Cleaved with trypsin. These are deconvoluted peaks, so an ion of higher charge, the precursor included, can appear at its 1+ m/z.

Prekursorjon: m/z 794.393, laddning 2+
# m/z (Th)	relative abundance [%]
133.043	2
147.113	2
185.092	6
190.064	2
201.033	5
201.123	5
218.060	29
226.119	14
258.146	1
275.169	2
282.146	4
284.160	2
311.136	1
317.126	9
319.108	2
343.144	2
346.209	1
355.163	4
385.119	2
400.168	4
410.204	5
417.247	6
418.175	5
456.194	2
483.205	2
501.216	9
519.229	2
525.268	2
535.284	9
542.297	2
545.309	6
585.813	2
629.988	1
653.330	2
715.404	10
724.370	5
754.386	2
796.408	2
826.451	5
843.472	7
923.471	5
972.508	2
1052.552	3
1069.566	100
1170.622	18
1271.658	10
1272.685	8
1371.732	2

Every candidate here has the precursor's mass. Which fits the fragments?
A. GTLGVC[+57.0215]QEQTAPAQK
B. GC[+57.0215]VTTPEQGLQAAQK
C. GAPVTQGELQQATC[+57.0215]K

B fits best. b and y ions that find a matching peak: 3 for A, 17 for B and 2 for C.

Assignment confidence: 0.99
Annotated peaks:
m/z 133.043: imm. C(cam)
m/z 147.113: y1
m/z 190.064: a2
m/z 201.123: internal-VT
m/z 218.060: b2
m/z 258.146: y2-NH3
m/z 275.169: y2
m/z 317.126: b3
m/z 346.209: y3
m/z 355.163: internal-PEQ
m/z 400.168: b4-H2O
m/z 417.247: y4
m/z 418.175: b4
m/z 501.216: b5-H2O
m/z 519.229: b5
m/z 525.268: internal-PEQGL
m/z 535.284: y10^2+
m/z 545.309: y5
m/z 585.813: y11^2+
m/z 653.330: internal-PEQGLQ
m/z 715.404: y7
m/z 826.451: y8-NH3
m/z 843.472: y8
m/z 972.508: y9
m/z 1052.552: y10-NH3
m/z 1069.566: y10
m/z 1170.622: y11
m/z 1271.658: y12